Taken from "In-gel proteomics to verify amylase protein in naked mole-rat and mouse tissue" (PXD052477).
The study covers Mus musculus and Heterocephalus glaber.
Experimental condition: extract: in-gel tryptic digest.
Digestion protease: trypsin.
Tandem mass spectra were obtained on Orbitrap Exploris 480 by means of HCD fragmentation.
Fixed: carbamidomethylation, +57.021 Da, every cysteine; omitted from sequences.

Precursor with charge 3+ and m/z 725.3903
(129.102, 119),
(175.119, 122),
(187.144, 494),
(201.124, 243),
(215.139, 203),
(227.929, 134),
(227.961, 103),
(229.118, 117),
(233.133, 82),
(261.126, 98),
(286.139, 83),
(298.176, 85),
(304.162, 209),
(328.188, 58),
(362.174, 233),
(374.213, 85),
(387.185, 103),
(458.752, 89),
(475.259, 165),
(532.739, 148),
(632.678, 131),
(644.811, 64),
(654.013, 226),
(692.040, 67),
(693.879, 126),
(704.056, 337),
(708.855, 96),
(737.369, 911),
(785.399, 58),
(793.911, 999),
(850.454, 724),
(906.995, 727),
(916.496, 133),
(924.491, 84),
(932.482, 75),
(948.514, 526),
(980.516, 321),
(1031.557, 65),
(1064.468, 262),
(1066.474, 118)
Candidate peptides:
* TLM[Oxidation]LLIGKQELEREAEER | very strong
Molecular formula: C92H160N26O32S
Error: +3.6 ppm
Explained intensity: 75%
Precursor neutral mass: 2173.149 Da
Order taken from the database: T1-L2, Q9-E16
Ion assignments:
175.119  y1
304.162  y2
644.811  y10(2+)
708.855  y11(2+)
737.369  y12(2+)
793.911  y13(2+)
850.454  y14(2+)
906.995  y15(2+)
980.516  y16(2+)
654.013  y16(3+)
215.139  b2
362.174  b3
475.259  b4
785.399  y13-NH3(2+)
948.514  y16-CH4SO(2+)
298.176  b3-CH4SO
187.144  a2
704.056  prec-CH4SO(3+)
233.133  internal LM[Oxidation]-CO
261.126  internal LM[Oxidation]
374.213  internal LM[Oxidation]L